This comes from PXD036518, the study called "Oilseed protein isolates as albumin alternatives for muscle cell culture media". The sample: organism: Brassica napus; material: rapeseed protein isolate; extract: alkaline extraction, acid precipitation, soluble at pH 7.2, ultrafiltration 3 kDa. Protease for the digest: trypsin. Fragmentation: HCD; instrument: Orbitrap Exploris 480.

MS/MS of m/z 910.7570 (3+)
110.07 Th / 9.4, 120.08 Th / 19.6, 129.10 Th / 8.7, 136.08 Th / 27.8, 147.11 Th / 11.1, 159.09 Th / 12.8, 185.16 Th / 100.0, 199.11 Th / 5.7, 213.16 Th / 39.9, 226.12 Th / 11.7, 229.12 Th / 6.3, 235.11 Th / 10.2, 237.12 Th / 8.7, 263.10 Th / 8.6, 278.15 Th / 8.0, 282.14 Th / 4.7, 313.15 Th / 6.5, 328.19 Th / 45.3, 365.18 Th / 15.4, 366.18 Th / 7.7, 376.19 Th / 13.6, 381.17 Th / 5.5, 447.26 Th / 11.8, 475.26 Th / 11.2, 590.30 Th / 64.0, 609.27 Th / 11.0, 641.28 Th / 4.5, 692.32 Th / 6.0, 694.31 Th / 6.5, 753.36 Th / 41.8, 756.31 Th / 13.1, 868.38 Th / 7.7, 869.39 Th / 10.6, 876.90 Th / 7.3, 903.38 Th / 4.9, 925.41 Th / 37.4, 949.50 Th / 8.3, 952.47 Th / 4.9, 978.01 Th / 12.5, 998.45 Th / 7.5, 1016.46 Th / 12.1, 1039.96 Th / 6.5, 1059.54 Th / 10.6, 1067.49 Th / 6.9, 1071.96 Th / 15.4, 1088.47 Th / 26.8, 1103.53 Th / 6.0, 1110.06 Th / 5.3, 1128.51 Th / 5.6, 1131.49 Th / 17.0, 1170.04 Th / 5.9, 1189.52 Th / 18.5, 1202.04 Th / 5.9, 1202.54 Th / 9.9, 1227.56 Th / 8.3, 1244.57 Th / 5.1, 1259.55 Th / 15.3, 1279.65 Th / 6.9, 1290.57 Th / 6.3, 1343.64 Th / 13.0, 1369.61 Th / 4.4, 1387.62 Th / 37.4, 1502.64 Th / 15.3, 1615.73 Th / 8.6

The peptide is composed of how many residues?
It contains 23 residues.

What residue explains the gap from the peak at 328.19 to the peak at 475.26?
A gap of 147.07 fits phenylalanine (F), residue mass 147.07.

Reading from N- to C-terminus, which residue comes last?
Lysine, K.

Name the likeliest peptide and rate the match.
VLDFIM[Oxidation]GWHLDPTTYGDYPQSMK
Match probability: 0.99

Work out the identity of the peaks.
110.07 -> H immonium, 120.08 -> F immonium, 129.10 -> y1-H2O, 136.08 -> Y immonium, 147.11 -> y1, 159.09 -> W immonium, 185.16 -> a2, 199.11 -> int PT, 213.16 -> b2, 226.12 -> int PQ, 229.12 -> int LD, 235.11 -> int DF-CO, 263.10 -> int DF, 278.15 -> y2, 313.15 -> int PQS, 328.19 -> b3, 365.18 -> y3, 366.18 -> int HLD, 376.19 -> int LDF, 381.17 -> int GWH, 447.26 -> a4, 475.26 -> b4, 590.30 -> y5, 694.31 -> y12++, 753.36 -> y6, 868.38 -> y7, 876.90 -> y15++, 925.41 -> y8, 998.45 -> y17++, 1039.96 -> y18-CH4SO++, 1071.96 -> y18++, 1088.47 -> y9, 1128.51 -> y19++, 1170.04 -> y20-CH4SO++, 1189.52 -> y10, 1202.04 -> y20++, 1202.54 -> y20++ iso1, 1227.56 -> y21-CH4SO++, 1259.55 -> y21++, 1279.65 -> b11-CH4SO, 1290.57 -> y11, 1343.64 -> b11, 1369.61 -> y12-H2O, 1387.62 -> y12, 1502.64 -> y13, 1615.73 -> y14

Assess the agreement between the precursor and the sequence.
The expected m/z is 910.7575, making the error -0.5 ppm.

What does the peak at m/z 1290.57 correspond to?
That's y11 at m/z 1290.57, in other words the last 11 residues (TTYGDYPQSMK), charge 1+.